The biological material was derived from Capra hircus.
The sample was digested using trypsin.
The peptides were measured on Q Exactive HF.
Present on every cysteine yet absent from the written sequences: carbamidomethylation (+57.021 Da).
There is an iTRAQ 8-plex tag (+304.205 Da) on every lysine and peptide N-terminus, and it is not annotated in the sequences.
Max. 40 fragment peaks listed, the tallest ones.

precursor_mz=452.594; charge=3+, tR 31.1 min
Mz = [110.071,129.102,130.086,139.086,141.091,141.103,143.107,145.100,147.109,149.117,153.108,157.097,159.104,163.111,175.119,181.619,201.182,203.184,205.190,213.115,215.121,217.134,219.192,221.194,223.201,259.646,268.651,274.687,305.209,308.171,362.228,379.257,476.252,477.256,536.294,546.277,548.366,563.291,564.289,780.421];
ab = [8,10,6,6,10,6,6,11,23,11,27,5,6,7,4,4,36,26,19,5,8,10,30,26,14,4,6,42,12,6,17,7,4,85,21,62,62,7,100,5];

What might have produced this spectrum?
GDSPFPK, probable

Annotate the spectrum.
b3+ at 564.289, b2+ at 477.256, b3-H2O+ at 546.277, y2+ at 548.366, y2++ at 274.687, a3+ at 536.294, b1+ at 362.228, cleaved tag at 305.209

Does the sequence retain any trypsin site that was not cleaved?
None.